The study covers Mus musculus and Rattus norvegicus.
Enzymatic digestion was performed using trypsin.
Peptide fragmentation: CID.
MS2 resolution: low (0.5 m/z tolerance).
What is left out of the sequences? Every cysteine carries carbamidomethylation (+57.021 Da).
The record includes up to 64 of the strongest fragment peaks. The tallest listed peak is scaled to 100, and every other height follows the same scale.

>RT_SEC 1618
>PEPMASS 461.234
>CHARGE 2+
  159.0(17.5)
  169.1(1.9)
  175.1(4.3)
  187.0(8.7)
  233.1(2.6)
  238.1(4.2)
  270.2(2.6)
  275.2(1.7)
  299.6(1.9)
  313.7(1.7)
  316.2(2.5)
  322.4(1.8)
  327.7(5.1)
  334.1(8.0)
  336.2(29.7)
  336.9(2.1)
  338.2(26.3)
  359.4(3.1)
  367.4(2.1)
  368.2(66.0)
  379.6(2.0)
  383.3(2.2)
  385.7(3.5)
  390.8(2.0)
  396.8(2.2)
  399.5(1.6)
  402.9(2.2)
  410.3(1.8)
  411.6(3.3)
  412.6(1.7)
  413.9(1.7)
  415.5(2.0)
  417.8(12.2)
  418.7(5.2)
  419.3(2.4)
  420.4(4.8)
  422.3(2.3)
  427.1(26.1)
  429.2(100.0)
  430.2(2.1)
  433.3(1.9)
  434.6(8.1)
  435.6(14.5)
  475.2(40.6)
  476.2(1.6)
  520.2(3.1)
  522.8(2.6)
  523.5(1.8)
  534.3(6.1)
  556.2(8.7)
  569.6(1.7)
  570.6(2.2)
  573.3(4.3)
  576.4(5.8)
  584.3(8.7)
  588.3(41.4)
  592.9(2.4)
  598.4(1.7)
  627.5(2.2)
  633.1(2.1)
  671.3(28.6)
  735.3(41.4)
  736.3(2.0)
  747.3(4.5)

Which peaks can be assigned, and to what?
175.1 is y(1)+ +R, 338.2 is y(2)+ +Y, 475.2 is y(3)+ +H, 588.3 is y(4)+ +L, 735.3 is y(5)+ +M(+15.99), 368.2 is y(5)++, 417.8 is y(6)++ +V, 187.0 is b(2)+ +SV, 334.1 is b(3)+ +M(+15.99), 584.3 is b(5)+ +LH, 747.3 is b(6)+ +Y, 316.2 is b(3)-H2O+, 429.2 is b(4)-H2O+, 159.0 is a(2)+, 430.2 is b(4)-H2O+ 13C, 476.2 is y(3)+ 13C, 736.3 is y(5)+ 13C

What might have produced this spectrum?
SVM(+15.99)LHYR
Confidence: 99%

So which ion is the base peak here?
m/z 429.2 is identified as b(4)-H2O+, representing the first 4 residues (SVML), charge 1+ after loss of water.

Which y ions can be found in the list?
y1, y2, y3, y4, y5 and y6.

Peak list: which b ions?
b2, b3, b5 and b6.

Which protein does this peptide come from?
Seipin (Bscl2, Q9Z2E9, Mus musculus), residues 146 to 152 (shared; other genes: 1).